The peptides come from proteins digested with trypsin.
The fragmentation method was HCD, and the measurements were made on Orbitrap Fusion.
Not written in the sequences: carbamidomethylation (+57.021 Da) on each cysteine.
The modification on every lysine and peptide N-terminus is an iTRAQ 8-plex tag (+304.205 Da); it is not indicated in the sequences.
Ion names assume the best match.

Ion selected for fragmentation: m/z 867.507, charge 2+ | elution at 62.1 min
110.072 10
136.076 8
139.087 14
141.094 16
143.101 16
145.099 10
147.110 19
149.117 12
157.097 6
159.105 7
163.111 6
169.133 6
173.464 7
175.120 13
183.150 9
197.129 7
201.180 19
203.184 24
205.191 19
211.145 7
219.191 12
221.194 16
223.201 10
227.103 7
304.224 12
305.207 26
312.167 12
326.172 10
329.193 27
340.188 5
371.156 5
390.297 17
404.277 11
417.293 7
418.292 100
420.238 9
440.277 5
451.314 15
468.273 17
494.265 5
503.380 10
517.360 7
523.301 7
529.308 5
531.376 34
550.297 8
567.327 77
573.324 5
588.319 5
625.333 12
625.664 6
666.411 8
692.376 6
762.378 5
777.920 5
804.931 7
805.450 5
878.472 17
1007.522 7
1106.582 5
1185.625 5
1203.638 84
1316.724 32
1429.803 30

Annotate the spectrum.
175.120 → y1
329.193 → y3
529.308 → y5
692.376 → y6
878.472 → y8
1007.522 → y9
1106.582 → y10
1203.638 → y11
1316.724 → y12
418.292 → b1
531.376 → b2
312.167 → y3-17
1185.625 → y11-18
390.297 → a1
503.380 → a2
169.133 → PV-28 internal
183.150 → LP-28 internal
197.129 → PV internal
211.145 → LP internal
326.172 → PVE internal
136.076 → immonium Y

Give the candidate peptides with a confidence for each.
LLPVESVYSIPGR [99%]

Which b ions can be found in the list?
b1 and b2.

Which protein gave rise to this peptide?
Elongation factor Tu (A0A4X1UAP2), residues 382 to 394 (other genes whose proteins hold it: 2).

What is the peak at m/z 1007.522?
Peak m/z 1007.522 -> y9: the last 9 residues (ESVYSIPGR), charge 1+.

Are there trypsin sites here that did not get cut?
Count: 0.